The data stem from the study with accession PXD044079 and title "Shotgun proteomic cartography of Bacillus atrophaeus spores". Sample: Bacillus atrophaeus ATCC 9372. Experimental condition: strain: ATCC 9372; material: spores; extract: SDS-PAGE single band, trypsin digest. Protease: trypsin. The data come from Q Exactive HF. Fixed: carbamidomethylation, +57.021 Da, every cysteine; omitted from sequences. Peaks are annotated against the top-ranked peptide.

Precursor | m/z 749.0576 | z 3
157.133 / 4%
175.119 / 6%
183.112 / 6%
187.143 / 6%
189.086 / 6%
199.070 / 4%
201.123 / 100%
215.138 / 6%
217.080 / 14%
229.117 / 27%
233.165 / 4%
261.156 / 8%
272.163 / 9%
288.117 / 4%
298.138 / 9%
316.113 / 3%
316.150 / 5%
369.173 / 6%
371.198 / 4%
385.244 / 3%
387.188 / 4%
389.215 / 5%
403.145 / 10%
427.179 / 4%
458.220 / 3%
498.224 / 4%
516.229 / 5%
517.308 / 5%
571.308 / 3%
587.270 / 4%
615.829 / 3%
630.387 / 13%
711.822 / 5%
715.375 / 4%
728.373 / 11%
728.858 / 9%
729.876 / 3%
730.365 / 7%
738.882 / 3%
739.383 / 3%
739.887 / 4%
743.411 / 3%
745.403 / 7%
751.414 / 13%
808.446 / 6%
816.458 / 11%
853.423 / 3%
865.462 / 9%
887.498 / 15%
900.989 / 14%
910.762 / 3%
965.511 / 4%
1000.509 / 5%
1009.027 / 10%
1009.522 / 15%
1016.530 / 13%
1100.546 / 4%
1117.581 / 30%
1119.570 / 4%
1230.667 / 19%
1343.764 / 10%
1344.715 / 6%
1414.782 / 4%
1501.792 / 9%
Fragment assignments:
ion	m/z
y2	261.156
y3	389.215
y4	517.308
y5	630.387
y7	816.458
y8	887.498
y9	1016.530
y10	1117.581
y11	1230.667
y11 2+	615.829
y12	1343.764
y13	1414.782
y14 2+	751.414
y16 2+	865.462
y17 2+	900.989
y18 2+	965.511
y19 2+	1009.027
b2	229.117
b3	316.150
b5	516.229
y10-NH3	1100.546
y19-NH3 2+	1000.509
b3-H2O	298.138
b4-H2O	427.179
b5-H2O	498.224
a2	201.123
LT-CO internal	187.143
SE-CO internal	189.086
SE-H2O internal	199.070
LT internal	215.138
SE internal	217.080
SEA internal	288.117
EAD internal	316.113
ISAL internal	385.244
ADIS internal	387.188
SEAD internal	403.145
y19 2+ 13C	1009.522
Plausible peptides: {"DLSEADISALLTEAADLKQNK": "very high, 99%"}
Chemical formula: C95H161N25O37; Error: +1.1 ppm; Cleavages seen: 16 of 20; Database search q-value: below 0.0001; Protein: Ornithine carbamoyltransferase, catabolic (arcB, A0ABM5LUQ2); Protein positions: 23-43; Measured neutral mass: 2244.151 Da; Order taken from the database: D1-L2, D6-I7, A15-D16, N20-K21